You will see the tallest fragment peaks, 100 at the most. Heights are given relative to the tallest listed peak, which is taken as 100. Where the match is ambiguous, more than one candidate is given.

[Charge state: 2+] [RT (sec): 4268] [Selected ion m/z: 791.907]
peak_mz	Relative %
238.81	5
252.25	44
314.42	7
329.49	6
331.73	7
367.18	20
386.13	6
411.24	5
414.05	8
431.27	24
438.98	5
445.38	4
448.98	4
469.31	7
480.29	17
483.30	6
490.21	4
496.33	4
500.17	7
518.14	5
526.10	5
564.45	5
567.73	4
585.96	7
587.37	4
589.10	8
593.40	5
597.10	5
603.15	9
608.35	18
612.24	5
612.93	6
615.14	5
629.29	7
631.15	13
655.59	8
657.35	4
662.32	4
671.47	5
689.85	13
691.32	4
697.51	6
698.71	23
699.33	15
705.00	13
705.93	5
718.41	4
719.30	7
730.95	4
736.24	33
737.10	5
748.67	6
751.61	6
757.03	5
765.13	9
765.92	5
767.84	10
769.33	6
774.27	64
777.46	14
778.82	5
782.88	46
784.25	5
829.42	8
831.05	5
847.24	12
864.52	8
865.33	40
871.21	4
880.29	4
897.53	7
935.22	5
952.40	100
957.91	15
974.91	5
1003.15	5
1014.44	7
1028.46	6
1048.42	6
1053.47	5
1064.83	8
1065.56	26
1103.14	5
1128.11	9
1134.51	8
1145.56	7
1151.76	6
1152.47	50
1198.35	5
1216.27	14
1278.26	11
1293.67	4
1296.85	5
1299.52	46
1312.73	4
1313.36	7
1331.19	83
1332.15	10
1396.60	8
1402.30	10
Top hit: WPFSLSEQQLDAR[+6.0201], 99%
Formula: C65[13C]6H105N19O22 | Theoretical neutral mass: 1581.7883 Da | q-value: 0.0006 | Organism: Mus musculus | Observed mass: 1581.799 Da
Peak identities: {"y2": 252.25, "y3": 367.18, "b3-NH3": 414.05, "b3": 431.27, "y4": 480.29, "a4": 490.21, "b4-H2O": 500.17, "b4": 518.14, "a5": 603.15, "y5": 608.35, "b5": 631.15, "y12-H2O 2+": 689.85, "y12 2+": 698.71, "y6-NH3": 719.30, "y6": 736.24, "y6 13C": 737.10, "parent-H2O 2+": 782.88, "b7-H2O": 829.42, "b7": 847.24, "y7": 865.33, "y8": 952.40, "y9-NH3": 1048.42, "y9": 1065.56, "y10-H2O": 1134.51, "y10": 1152.47, "b10": 1216.27, "y11": 1299.52, "y12": 1396.60}

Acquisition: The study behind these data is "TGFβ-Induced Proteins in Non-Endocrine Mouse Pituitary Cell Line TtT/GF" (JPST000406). Sample from Mus musculus. Experimental condition: strain: TtT/GF; material: cultured cells; silac mix: vehicle (light) and SB431542 TGFβ receptor I inhibitor (heavy); fraction: fraction 3. Digest: trypsin. Acquisition instrument: LTQ Orbitrap. Fragment m/z values are accurate only to about 0.5.